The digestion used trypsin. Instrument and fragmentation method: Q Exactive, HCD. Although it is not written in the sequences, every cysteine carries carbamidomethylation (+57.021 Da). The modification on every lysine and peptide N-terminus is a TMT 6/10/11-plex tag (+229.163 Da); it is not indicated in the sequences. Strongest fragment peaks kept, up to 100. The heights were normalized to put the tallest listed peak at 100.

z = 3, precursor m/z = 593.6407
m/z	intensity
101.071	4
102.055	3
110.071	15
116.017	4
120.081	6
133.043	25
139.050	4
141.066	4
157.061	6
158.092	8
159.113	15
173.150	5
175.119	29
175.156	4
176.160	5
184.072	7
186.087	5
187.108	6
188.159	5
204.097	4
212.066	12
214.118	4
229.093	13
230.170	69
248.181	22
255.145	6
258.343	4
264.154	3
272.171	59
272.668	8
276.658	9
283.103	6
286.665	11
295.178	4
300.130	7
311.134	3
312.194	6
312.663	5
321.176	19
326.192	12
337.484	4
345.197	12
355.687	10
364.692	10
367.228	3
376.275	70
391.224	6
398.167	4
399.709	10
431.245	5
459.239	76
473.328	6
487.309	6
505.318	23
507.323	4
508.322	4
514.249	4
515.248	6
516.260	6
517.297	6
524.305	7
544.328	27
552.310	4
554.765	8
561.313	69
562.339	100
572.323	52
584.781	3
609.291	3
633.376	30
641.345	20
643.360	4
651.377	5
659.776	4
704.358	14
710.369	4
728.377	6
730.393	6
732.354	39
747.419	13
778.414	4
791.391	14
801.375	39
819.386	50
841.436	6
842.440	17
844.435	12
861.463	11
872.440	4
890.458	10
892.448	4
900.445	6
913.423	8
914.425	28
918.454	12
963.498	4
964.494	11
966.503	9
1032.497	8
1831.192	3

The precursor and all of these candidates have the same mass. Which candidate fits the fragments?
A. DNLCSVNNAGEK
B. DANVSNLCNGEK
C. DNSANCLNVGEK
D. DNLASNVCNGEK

Selected: A, DNLCSVNNAGEK.

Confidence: secure, 99%
Peak identities: 102.055 Imm-E, 133.043 Imm-C(cam), 158.092 internal-NA-CO, 159.113 internal-SV-CO, 186.087 internal-NA, 187.108 internal-SV, 214.118 internal-VN, 229.093 internal-NN, 230.170 whole tag, 272.668 y3-H2O++, 300.130 internal-NNA, 345.197 b1, 376.275 y1, 431.245 a2, 459.239 b2, 487.309 y2-H2O, 505.318 y2, 544.328 a3, 562.339 y3, 572.323 b3, 633.376 y4, 704.358 a4, 730.393 y5-NH3, 732.354 b4, 747.419 y5, 791.391 a5, 801.375 b5-H2O, 819.386 b5, 844.435 y6-NH3, 861.463 y6, 890.458 a6, 900.445 b6-H2O, 918.454 b6, 1032.497 b7